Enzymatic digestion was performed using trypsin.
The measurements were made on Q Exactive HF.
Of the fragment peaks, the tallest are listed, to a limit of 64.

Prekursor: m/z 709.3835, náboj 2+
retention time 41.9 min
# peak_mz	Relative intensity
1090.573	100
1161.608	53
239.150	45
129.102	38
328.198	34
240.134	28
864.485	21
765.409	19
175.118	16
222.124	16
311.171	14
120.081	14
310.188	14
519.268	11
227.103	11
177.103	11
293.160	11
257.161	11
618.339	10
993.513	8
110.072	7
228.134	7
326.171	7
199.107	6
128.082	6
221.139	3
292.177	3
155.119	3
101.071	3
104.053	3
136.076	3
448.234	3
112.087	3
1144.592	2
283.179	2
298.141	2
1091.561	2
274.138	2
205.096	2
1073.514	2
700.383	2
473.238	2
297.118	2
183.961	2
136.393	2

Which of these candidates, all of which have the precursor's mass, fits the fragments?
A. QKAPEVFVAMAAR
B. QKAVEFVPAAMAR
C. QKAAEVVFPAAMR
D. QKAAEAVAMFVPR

QKAPEVFVAMAAR, candidate A. b and y ions that find a matching peak: 10 for A, 7 for B, 6 for C and 5 for D.

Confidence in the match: 99%
Matched peaks:
101.071	a1+
104.053	Imm-M
112.087	Imm-R-NH3
120.081	Imm-F
175.118	y1+
199.107	int(PE-CO)
227.103	int(PE)
239.150	b2-H2O+
240.134	b2-NH3+
257.161	b2+
298.141	int(APE)
310.188	b3-H2O+
311.171	b3-NH3+
326.171	int(PEV)
328.198	b3+
448.234	y4+
473.238	int(PEVF)
519.268	y5+
618.339	y6+
700.383	p-H2O++
765.409	y7+
993.513	y9+
1090.573	y10+
1144.592	y11-NH3+
1161.608	y11+